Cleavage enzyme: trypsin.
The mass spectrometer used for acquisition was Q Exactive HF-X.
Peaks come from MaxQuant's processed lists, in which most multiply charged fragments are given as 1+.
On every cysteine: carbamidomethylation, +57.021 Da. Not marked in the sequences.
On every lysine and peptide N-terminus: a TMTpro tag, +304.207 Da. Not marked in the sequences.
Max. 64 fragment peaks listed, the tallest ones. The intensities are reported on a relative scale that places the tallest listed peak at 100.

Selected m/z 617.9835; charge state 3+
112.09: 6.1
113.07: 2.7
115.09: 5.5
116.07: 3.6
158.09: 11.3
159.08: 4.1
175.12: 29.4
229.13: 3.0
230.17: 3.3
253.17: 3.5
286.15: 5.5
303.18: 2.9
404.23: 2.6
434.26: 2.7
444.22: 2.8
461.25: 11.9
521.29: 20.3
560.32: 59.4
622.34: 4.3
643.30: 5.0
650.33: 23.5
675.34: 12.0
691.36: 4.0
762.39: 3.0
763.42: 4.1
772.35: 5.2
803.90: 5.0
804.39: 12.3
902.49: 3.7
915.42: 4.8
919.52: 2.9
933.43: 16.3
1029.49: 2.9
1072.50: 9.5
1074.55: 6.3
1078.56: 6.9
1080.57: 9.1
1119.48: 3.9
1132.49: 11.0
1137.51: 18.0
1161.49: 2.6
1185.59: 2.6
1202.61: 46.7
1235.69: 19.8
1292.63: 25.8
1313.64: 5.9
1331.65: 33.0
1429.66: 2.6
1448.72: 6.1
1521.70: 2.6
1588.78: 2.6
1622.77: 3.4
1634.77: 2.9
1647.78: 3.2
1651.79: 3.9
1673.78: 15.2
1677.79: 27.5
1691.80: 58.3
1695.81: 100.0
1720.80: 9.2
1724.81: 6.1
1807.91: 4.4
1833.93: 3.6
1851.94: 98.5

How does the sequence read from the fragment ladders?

The precursor ion at m/z 617.9835 carries charge 3+, so its neutral mass is 1850.929 Da.

Starting from water plus a proton (19.018), the y series reads from the C-terminus:
y1 175.12: +156.10 = R
y? 303.18: +128.06 = possibly Q, or A + G
y? 404.23: +101.05 = T
y? 461.25: +57.02 = G
y? 560.32: +99.07 = V
y? 675.34: +115.02 = D
y? 804.39: +129.05 = E
y? 933.43: +129.04 = E
y? 1202.61: +269.18 = possibly L/I + R
y? 1331.65: +129.04 = E
Going from the last y ion to the whole peptide (MH+): 520.29 = possibly D + T, or E + S, after taking off the terminal +304.21

b series, N-terminal residue first, counted from a proton (1.007):
b2 521.29: +520.28 = possibly D + T, or E + S, after taking off the terminal +304.21
b3 650.33: +129.04 = E
b4 763.42: +113.09 = L/I
b5 919.52: +156.10 = R
b? 1292.63: +373.11 = residues left unassigned
b? 1448.72: +156.09 = possibly R, or G + V

The steps fix (520.28 Da)ELREEDVGT(128.06 Da)R, where a mass stands for residues that they leave open. Any L could be I.

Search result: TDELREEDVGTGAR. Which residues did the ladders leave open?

520.28 Da is [TMTpro]-TD, whose residues add up to 520.282.
128.06 Da is GA, whose residues add up to 128.059.
Total: 1850.929 Da calculated, 1850.929 Da from the precursor.

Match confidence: confident, 99%
Assignments: immonium R-NH3 at 112.09, y1-NH3+ at 158.09, GT internal at 159.08, y1+ at 175.12, y2-NH3+ at 229.13, y3-NH3+ at 286.15, y3+ at 303.18, y4+ at 404.23, y5-NH3+ at 444.22, y5+ at 461.25, b2+ at 521.29, y6+ at 560.32, a3+ at 622.34, b3+ at 650.33, y7+ at 675.34, b4+ at 763.42, b12++ at 803.90, y8+ at 804.39, b5-NH3+ at 902.49, y9-H2O+ at 915.42, b5+ at 919.52, y9+ at 933.43, y10-NH3+ at 1072.50, y11-NH3+ at 1185.59, y11+ at 1202.61, b8+ at 1292.63, y12-H2O+ at 1313.64, y12+ at 1331.65, y13-NH3+ at 1429.66, b10+ at 1448.72, b12-H2O+ at 1588.78, precursor+ at 1851.94